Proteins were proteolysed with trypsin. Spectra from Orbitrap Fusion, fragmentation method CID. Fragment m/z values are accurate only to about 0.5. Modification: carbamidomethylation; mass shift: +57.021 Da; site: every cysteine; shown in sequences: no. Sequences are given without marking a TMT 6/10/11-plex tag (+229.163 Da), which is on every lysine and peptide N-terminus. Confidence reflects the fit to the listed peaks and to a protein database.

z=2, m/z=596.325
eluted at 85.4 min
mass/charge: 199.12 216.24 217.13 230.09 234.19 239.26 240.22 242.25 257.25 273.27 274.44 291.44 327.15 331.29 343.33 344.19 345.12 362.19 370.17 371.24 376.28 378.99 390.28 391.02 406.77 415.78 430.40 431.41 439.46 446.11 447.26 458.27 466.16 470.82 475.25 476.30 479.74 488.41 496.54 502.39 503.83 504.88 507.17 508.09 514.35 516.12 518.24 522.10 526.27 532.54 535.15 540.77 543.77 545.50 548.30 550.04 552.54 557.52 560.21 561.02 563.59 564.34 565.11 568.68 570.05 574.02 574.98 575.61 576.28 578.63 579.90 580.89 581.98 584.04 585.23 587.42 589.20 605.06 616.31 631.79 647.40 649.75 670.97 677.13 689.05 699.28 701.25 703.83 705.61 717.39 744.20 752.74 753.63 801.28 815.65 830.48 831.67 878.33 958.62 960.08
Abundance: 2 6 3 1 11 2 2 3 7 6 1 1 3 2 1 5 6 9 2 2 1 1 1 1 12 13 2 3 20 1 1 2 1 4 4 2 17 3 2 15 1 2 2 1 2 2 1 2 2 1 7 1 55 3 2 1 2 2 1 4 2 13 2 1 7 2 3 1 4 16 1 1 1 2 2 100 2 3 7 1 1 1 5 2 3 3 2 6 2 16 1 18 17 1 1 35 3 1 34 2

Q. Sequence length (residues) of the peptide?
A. A total of 9 residues.

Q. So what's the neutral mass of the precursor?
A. Taking the proton mass 1.00728 off the m/z and then multiplying by 2 gives 1190.635 Da.

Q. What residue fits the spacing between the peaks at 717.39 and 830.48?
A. The gap equals 113.09 and corresponds to leucine or isoleucine (L/I), which has a residue mass of 113.08.

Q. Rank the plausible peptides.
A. IDSATLQQS
Certainty: confident, 99%

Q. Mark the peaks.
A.
p-H2O(2+): 587.42
b_6: 830.48
b_7: 958.62
b_5: 717.39
y_2: 234.19
y_3: 362.19
b_4: 616.31
y_3-NH3: 345.12
y_3-H2O: 344.19
y_5: 576.28
y_4: 475.25
b_6+i: 831.67
a_2: 430.40
y_4+i: 476.30

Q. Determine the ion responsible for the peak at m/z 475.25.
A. The peak at m/z 475.25 is assigned to y_4, which represents the last 4 residues (LQQS), charge 1+.

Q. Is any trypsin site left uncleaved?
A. Missed cleavages: none.

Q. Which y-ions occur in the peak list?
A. y2, y3, y4 and y5.

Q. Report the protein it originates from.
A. 60S ribosomal protein L10a (PAPYR_5675, A0ABQ8UKK6), residues 4 to 12.